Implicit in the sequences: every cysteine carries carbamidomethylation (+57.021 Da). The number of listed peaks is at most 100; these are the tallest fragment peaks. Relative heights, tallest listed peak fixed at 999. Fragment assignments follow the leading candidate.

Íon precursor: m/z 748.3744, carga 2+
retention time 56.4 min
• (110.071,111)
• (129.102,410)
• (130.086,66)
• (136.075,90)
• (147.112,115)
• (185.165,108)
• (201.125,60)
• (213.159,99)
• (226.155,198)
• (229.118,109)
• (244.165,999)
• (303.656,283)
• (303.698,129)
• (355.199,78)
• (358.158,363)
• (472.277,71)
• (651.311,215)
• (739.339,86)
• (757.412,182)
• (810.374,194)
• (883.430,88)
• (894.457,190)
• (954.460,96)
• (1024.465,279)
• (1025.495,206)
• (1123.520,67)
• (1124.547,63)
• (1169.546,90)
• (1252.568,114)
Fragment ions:
  110.071 immonium H
  129.102 y1-18
  130.086 y1-17
  147.112 y1
  201.125 a2
  226.155 y2-18
  229.118 b2
  244.165 y2
  355.199 y3-18
  358.158 b3
  472.277 y4
  739.339 b6
  757.412 y7
  810.374 b7
  894.457 y8
  1024.465 b9
  1025.495 y9
  1123.520 b10
  1252.568 b11
Proposed sequence: IDQ(deam)LMHAVDVEPK
Probability correct: 99%
Next best: nothing close
Mods: deamidation on Q3; Mass error: -3.1 ppm; Share of listed intensity explained: 76%; Cleavages seen: 10 of 12; Organism: Streptococcus mutans

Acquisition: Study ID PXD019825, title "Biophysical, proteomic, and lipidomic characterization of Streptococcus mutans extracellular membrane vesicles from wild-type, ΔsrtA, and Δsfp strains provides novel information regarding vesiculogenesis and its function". Organism(s): Streptococcus mutans serotype C. Sample details: material: cytoplasmic membrane; medium: Terleckyj defined medium; genotype: wild type. Proteolysis: trypsin. Instrument for these spectra: Q Exactive HF.